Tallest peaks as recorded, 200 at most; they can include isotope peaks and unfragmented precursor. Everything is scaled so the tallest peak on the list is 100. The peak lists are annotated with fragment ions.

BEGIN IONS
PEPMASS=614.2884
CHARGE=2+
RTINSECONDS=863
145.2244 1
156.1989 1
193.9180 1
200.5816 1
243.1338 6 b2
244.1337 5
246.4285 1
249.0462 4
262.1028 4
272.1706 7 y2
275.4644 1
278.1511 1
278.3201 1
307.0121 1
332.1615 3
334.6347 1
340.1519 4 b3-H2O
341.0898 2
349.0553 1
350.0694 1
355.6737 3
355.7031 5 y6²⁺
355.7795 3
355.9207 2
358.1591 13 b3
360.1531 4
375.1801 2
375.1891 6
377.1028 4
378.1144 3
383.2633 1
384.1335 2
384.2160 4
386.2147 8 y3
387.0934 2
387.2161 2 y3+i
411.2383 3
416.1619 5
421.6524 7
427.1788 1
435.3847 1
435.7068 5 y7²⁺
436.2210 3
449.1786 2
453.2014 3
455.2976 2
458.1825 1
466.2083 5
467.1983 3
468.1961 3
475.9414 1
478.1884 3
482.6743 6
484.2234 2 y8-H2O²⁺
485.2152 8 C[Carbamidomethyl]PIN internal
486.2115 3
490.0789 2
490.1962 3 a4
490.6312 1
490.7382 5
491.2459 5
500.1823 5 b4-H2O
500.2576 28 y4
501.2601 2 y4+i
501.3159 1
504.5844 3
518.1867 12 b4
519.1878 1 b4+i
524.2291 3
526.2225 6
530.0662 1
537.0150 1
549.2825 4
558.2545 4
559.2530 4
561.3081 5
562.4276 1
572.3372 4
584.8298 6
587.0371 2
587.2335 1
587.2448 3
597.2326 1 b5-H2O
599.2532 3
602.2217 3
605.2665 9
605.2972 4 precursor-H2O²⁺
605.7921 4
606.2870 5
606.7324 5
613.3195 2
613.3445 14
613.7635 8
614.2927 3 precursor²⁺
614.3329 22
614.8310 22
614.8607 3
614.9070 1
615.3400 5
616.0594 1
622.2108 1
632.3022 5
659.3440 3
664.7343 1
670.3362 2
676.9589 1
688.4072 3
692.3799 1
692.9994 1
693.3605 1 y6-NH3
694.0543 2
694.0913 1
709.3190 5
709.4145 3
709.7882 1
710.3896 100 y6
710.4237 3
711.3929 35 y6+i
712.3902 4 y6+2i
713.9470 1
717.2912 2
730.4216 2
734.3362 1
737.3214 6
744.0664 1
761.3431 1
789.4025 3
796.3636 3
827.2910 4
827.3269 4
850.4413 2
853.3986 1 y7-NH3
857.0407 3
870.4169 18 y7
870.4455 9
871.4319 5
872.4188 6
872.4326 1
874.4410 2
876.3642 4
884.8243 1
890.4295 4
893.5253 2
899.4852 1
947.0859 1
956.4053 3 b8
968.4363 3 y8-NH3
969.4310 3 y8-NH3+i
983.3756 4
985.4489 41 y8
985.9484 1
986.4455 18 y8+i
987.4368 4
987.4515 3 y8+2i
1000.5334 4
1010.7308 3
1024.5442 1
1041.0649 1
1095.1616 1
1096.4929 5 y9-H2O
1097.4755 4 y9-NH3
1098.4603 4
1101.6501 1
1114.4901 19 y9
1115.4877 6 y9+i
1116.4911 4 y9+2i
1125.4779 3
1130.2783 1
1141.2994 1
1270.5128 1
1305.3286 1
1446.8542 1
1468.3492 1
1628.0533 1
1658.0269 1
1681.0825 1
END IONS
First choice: IEDC[Carbamidomethyl]PINNPR
ID confidence: confident
Mods: carbamidomethylation on C4
Formula: C50H82N16O18S
Calculated mass: 1226.5714 Da
Precursor error: -7.4 ppm
Share of listed intensity explained: 49%
Backbone bonds with an ion: 7 of 9
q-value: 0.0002
Protein match: Adenomatous polyposis coli protein (APC, P25054)
Residues: 2661-2670
Taxon: Homo sapiens
Observed mass: 1226.562 Da

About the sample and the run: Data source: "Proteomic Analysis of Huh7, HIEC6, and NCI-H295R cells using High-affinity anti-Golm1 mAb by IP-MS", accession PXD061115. The sample was obtained from Homo sapiens. Recorded for this sample: strain: NCI-H295R; treatment: control IgG pull-down; extract: immunoprecipitation. Digestion: trypsin. The instrument was Bruker Daltonics timsTOF series.